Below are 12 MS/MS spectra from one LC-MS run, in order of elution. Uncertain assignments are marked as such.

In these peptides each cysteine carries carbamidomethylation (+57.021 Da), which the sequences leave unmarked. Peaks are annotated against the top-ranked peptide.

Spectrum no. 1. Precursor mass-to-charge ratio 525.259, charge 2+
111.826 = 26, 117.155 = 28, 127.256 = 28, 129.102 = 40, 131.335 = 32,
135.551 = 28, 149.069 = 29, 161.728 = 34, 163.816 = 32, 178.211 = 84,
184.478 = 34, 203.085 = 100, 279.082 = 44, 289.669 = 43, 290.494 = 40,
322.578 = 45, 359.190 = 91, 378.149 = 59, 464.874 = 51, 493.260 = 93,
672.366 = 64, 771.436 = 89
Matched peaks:
  359.190 y3
  672.366 y6
  771.436 y7
  279.082 b2
  378.149 b3
  129.102 y1-H2O
  493.260 precursor-CH4SO^2
Plausible peptides:
1. M[+15.9949]MVANKPDK - 0.55
2. MM[+15.9949]VANKPDK - 0.35
The fragments leave the site open.

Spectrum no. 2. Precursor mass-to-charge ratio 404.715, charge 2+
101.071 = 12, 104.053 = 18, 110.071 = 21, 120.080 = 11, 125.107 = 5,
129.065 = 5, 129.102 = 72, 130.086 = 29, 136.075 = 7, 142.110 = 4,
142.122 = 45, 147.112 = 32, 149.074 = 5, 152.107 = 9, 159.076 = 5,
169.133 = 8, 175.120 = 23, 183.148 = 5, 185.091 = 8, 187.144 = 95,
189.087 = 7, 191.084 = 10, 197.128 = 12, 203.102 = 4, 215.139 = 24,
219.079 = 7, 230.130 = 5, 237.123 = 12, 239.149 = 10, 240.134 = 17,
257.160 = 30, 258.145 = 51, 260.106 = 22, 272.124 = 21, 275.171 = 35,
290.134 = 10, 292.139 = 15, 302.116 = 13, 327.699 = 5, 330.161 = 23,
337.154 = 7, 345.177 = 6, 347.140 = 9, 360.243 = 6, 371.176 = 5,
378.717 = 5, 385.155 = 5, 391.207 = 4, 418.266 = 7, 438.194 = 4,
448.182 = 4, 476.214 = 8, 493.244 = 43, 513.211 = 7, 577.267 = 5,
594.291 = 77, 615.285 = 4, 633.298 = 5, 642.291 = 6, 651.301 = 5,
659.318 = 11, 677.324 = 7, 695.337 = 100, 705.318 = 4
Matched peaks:
  147.112 y1
  275.171 y2
  493.244 y4
  594.291 y5
  695.337 y6
  215.139 b2
  129.102 y1-H2O
  130.086 y1-NH3
  257.160 y2-H2O
  258.145 y2-NH3
  476.214 y4-NH3
  577.267 y5-NH3
  677.324 y6-H2O
  197.128 b2-H2O
  187.144 a2
  185.091 int. TT-H2O
  189.087 int. TS
  191.084 int. SM-CO
  203.102 int. TT
  219.079 int. SM
  260.106 int. MQ
  272.124 int. TTS-H2O
  290.134 int. TTS
  347.140 int. SMQ
  448.182 int. TSMQ
  101.071 imm. Q
  104.053 imm. M
Plausible peptides:
1. ITTSMQK - 0.95

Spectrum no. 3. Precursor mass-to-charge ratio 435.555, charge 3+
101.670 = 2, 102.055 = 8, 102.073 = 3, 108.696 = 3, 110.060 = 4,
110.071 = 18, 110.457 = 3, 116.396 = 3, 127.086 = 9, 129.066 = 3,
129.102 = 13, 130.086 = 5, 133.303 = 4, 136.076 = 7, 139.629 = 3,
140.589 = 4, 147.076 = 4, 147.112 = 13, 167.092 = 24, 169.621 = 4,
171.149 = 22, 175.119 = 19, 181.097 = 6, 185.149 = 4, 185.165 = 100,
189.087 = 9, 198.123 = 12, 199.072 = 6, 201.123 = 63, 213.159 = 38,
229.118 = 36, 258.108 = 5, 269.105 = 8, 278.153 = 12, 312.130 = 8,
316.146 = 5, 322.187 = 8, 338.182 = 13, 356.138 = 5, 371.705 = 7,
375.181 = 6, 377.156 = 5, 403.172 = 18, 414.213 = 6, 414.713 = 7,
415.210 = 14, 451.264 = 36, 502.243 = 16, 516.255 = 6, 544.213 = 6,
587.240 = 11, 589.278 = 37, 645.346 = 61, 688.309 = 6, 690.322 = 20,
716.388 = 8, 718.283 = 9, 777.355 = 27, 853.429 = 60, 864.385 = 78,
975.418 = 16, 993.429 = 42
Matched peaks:
  147.112 y1
  278.153 y2
  415.210 y3
  502.243 y4
  589.278 y5
  690.322 y6
  777.355 y7
  864.385 y8
  993.429 y9
  213.159 b2
  716.388 b7
  129.102 y1-H2O
  130.086 y1-NH3
  975.418 y9-H2O
  185.165 a2
  189.087 int. ST
  201.123 int. VE-CO
  229.118 int. VE
  269.105 int. HM
  312.130 int. SSH
  356.138 int. SHM
  102.055 imm. E
  110.071 imm. H
Plausible peptides:
1. LVVESSTSSHMK - 0.99

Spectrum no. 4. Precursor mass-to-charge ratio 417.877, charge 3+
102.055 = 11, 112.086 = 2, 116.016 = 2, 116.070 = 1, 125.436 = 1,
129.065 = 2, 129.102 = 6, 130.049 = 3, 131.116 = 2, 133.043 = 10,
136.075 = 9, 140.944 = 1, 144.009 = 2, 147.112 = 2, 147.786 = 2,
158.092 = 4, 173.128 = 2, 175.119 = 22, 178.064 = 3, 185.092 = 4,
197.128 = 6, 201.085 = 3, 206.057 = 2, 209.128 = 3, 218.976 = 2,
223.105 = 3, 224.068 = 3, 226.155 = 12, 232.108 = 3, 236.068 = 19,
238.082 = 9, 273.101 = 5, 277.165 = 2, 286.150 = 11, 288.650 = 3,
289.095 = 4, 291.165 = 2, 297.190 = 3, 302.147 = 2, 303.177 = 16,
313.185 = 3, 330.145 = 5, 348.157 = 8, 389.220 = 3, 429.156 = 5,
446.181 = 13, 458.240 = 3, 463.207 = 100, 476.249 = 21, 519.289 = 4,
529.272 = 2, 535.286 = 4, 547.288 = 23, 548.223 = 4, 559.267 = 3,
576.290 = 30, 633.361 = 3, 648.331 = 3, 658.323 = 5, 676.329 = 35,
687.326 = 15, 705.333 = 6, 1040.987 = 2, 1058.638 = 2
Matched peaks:
  175.119 y1
  303.177 y2
  463.207 y3
  232.108 y3^2
  576.290 y4
  288.650 y4^2
  705.333 y5
  226.155 b2
  313.185 b3
  476.249 b4
  547.288 b5
  676.329 b6
  158.092 y1-NH3
  286.150 y2-NH3
  446.181 y3-NH3
  559.267 y4-NH3
  687.326 y5-H2O
  209.128 b2-NH3
  458.240 b4-H2O
  529.272 b5-H2O
  658.323 b6-H2O
  519.289 a5
  648.331 a6
  185.092 int. PS
  201.085 int. AE
  289.095 int. CQ
  330.145 int. PSY-H2O
  348.157 int. PSY
  102.055 imm. E
  112.086 imm. R-NH3
  133.043 imm. C(cam)
  136.075 imm. Y
Plausible peptides:
1. KPSYAEICQR - 0.99

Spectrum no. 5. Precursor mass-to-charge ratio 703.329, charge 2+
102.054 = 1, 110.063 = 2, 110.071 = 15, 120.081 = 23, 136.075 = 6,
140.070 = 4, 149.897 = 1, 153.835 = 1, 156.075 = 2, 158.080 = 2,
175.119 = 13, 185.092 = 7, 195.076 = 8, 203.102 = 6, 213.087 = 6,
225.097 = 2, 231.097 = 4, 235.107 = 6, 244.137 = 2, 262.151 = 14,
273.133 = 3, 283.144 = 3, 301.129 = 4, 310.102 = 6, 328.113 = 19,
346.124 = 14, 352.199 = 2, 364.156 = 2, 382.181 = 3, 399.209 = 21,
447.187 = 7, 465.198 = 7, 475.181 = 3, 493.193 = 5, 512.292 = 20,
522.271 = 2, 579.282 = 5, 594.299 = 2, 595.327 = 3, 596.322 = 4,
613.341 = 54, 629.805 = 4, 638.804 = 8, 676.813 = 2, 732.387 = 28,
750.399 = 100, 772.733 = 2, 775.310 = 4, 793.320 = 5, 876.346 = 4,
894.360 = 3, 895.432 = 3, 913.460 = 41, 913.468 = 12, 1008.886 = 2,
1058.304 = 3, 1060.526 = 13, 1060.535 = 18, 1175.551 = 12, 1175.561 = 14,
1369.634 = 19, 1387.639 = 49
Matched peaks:
  175.119 y1
  262.151 y2
  399.209 y3
  512.292 y4
  613.341 y5
  750.399 y6
  913.460 y7
  1060.535 y8
  1175.561 y9
  638.804 y10^2
  231.097 b2
  346.124 b3
  493.193 b4
  793.320 b6
  894.360 b7
  244.137 y2-H2O
  382.181 y3-NH3
  595.327 y5-H2O
  596.322 y5-NH3
  732.387 y6-H2O
  579.282 y9-H2O^2
  629.805 y10-H2O^2
  213.087 b2-H2O
  328.113 b3-H2O
  475.181 b4-H2O
  775.310 b6-H2O
  876.346 b7-H2O
  102.054 a1
  203.102 a2
  465.198 a4
  225.097 int. HS
  273.133 int. YH-CO
  301.129 int. YH
  352.199 int. HTL
  110.071 imm. H
  120.081 imm. F
  136.075 imm. Y
Plausible peptides:
1. ETDFYHTLHSR - 0.99

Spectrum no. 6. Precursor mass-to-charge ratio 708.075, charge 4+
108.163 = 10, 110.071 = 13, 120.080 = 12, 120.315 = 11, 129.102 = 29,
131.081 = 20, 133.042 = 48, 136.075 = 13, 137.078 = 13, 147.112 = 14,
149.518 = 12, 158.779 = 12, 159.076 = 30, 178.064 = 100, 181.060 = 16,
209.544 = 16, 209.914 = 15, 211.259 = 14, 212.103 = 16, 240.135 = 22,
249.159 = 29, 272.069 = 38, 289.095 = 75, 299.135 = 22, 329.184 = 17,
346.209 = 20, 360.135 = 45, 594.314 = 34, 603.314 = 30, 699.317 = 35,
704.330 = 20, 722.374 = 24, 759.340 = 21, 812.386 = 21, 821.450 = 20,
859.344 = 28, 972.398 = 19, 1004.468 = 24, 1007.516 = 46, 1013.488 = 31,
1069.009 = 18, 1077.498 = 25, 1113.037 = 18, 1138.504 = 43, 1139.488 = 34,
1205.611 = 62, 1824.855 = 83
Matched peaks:
  147.112 y1
  346.209 y3
  594.314 y5
  722.374 y6
  821.450 y7
  1007.516 y9
  1205.611 y11
  603.314 y11^2
  812.386 y15^2
  1824.855 y17
  1077.498 y20^2
  1113.037 y21^2
  289.095 b2
  360.135 b3
  129.102 y1-H2O
  329.184 y3-NH3
  1004.468 y19-NH3^2
  1069.009 y20-NH3^2
  272.069 b2-NH3
  133.042 a1
  131.081 int. AS-CO
  159.076 int. AS
  110.071 imm. H
  120.080 imm. F
Plausible peptides:
1. CQASASAESLNSHSGHPTADVQTFQAK - 0.99

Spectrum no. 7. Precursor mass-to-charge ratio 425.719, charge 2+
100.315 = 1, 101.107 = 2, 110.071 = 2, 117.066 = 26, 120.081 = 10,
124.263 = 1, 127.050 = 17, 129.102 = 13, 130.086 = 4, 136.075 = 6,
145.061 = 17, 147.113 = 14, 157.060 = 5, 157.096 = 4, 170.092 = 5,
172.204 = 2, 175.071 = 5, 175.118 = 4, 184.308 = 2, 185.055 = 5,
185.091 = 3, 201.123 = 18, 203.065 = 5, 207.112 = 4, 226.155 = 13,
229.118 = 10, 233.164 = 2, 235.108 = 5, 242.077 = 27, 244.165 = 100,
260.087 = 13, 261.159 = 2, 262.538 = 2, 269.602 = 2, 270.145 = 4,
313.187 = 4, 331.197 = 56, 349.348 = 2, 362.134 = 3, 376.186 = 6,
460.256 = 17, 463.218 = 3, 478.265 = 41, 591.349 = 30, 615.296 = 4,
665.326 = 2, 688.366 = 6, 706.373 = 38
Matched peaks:
  147.113 y1
  244.165 y2
  331.197 y3
  478.265 y4
  591.349 y5
  706.373 y6
  145.061 b2
  260.087 b3
  129.102 y1-H2O
  130.086 y1-NH3
  226.155 y2-H2O
  313.187 y3-H2O
  460.256 y4-H2O
  688.366 y6-H2O
  127.050 b2-H2O
  242.077 b3-H2O
  117.066 a2
  157.096 int. SP-CO
  175.071 int. SD-CO
  185.055 int. SD-H2O
  185.091 int. SP
  201.123 int. DL-CO
  203.065 int. SD
  207.112 int. FS-CO
  229.118 int. DL
  233.164 int. LF-CO
  235.108 int. FS
  261.159 int. LF
  376.186 int. DLF
  463.218 int. SDLF
  101.107 imm. K
  120.081 imm. F
Plausible peptides:
1. GSDLFSPK - 0.99

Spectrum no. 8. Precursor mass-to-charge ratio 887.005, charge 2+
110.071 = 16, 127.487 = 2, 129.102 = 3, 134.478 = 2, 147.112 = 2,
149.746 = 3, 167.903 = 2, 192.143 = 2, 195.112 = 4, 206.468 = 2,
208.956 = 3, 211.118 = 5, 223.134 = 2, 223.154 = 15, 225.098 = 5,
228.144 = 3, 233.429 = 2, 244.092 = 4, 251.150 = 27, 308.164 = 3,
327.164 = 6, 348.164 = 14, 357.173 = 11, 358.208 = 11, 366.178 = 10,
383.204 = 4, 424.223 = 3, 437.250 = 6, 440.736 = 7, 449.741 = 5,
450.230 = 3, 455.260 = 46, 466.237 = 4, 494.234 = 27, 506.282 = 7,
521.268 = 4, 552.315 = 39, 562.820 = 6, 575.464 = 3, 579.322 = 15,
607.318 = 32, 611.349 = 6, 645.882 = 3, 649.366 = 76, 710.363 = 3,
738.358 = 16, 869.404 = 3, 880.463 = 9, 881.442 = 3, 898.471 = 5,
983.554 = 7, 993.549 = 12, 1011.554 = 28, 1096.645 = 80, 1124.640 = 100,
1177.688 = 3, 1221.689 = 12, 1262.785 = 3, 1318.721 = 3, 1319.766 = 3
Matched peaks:
  147.112 y1
  358.208 y4
  455.260 y5
  552.315 y6
  649.366 y7
  228.144 b2
  898.471 b10
  449.741 b10^2
  1011.554 b11
  506.282 b11^2
  1124.640 b12
  562.820 b12^2
  1221.689 b13
  611.349 b13^2
  129.102 y1-H2O
  211.118 b2-NH3
  880.463 b10-H2O
  881.442 b10-NH3
  440.736 b10-H2O^2
  993.549 b11-H2O
  983.554 a11
  1096.645 a12
  195.112 int. PP
  357.173 int. PTSA
Plausible peptides:
1. ARPTSAGGLSLLPPPPGGK - 0.90

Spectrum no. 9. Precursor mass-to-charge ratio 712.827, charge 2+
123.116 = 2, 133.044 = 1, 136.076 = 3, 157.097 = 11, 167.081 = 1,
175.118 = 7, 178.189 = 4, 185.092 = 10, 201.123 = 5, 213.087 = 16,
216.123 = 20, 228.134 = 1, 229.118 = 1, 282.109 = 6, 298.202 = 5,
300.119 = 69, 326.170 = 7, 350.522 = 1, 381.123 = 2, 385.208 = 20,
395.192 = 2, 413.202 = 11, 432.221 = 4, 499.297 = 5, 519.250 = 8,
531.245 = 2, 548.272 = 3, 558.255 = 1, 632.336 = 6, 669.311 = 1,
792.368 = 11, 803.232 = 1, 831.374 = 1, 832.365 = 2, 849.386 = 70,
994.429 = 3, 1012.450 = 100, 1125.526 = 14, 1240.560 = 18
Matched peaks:
  175.118 y1
  432.221 y4
  519.250 y5
  632.336 y6
  792.368 y7
  849.386 y8
  1012.450 y9
  1125.526 y10
  1240.560 y11
  669.311 y12^2
  185.092 b2
  300.119 b3
  413.202 b4
  831.374 y8-H2O
  832.365 y8-NH3
  994.429 y9-H2O
  167.081 b2-H2O
  282.109 b3-H2O
  395.192 b4-H2O
  558.255 b5-H2O
  157.097 a2
  385.208 a4
  201.123 int. LS
  213.087 int. PD
  229.118 int. DI
  326.170 int. PDI
  381.123 int. YGC
  133.044 imm. C(cam)
  136.076 imm. Y
Plausible peptides:
1. SPDIYGCLSGAER - 0.99

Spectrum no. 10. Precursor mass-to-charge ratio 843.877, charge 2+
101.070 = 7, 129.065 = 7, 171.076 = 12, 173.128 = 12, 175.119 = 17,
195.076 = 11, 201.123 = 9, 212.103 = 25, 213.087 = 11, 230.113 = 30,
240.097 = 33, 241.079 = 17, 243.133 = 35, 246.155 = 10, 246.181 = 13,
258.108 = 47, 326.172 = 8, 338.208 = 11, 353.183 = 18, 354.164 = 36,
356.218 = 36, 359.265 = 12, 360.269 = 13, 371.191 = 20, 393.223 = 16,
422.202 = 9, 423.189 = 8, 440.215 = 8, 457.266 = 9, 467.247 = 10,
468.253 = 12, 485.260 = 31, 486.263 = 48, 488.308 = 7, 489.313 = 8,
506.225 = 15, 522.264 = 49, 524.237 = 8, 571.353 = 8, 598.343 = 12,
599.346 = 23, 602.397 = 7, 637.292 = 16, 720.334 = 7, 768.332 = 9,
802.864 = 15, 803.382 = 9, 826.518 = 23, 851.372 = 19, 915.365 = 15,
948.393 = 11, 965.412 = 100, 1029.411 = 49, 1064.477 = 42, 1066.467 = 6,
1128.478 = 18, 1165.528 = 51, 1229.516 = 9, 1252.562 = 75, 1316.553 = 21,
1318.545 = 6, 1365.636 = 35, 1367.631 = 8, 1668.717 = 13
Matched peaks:
  175.119 y1
  246.155 y2
  393.223 y3
  522.264 y4
  637.292 y5
  768.332 y6
  915.365 y7
  1029.411 y8
  1128.478 y9
  1229.516 y10
  1316.553 y11
  258.108 b2
  371.191 b3
  851.372 y7-CH4SO
  965.412 y8-CH4SO
  1064.477 y9-CH4SO
  1165.528 y10-CH4SO
  1252.562 y11-CH4SO
  1365.636 y12-CH4SO
  240.097 b2-H2O
  241.079 b2-NH3
  353.183 b3-H2O
  354.164 b3-NH3
  440.215 b4-H2O
  101.070 a1
  230.113 a2
Plausible peptides:
1. QELSTVNM[+15.9949]MDEFAR - 0.95

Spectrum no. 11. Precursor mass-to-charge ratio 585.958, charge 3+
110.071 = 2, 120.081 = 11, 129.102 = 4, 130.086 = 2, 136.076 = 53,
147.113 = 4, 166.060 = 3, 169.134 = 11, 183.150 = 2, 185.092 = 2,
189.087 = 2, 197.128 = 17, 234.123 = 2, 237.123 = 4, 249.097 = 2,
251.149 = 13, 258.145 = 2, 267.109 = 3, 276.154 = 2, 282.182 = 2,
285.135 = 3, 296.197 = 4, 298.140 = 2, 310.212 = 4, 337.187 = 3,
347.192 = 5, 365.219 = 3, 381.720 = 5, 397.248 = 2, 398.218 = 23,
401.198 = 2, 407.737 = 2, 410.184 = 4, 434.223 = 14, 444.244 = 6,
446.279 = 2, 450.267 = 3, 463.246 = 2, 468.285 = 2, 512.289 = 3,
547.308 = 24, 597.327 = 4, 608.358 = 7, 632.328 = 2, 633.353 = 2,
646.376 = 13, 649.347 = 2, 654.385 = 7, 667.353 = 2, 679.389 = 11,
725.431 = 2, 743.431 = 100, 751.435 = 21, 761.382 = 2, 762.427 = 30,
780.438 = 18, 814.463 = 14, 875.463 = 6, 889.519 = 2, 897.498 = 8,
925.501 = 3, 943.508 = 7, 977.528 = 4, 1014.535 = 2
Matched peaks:
  147.113 y1
  276.154 y2
  347.192 y3
  444.244 y4
  654.385 y6
  751.435 y7
  267.109 b2
  129.102 y1-H2O
  130.086 y1-NH3
  258.145 y2-H2O
  249.097 b2-H2O
  110.071 imm. H
  120.081 imm. F
Plausible peptides:
1. EHLDTFFDPPLPAEK - 0.90

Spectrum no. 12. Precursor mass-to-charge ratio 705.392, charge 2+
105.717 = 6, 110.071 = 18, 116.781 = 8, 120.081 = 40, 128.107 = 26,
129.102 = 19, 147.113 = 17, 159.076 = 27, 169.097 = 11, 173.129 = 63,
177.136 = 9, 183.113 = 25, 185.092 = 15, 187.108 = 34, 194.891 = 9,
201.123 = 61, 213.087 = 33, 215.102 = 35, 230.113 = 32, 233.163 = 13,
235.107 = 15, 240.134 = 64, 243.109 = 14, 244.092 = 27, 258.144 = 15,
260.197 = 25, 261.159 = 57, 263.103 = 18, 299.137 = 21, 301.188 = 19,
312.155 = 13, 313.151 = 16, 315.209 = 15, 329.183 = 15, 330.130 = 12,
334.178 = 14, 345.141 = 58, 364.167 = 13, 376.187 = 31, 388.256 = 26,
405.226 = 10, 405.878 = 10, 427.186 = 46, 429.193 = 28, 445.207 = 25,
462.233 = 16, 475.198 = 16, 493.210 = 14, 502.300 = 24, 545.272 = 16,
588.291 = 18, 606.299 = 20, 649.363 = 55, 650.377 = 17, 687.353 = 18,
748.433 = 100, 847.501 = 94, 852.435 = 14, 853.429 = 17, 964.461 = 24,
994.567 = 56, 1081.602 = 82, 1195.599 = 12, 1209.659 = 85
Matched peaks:
  147.113 y1
  260.197 y2
  388.256 y4
  502.300 y5
  649.363 y6
  748.433 y7
  847.501 y8
  994.567 y9
  1081.602 y10
  1209.659 y12
  201.123 b2
  258.144 b3
  329.183 b4
  129.102 y1-H2O
  183.113 b2-H2O
  240.134 b3-H2O
  545.272 b6-H2O
  173.129 a2
  301.188 a4
  159.076 int. TG
  230.113 int. TGA
  235.107 int. SF
  243.109 int. NGA
  334.178 int. SFV
  120.081 imm. F
Plausible peptides:
1. VTGASFVVFNGALK - 0.99

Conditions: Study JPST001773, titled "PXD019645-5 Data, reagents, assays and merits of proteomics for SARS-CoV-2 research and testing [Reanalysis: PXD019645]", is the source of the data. Proteolysis was carried out with trypsin. Spectra were acquired on Orbitrap Fusion Lumos.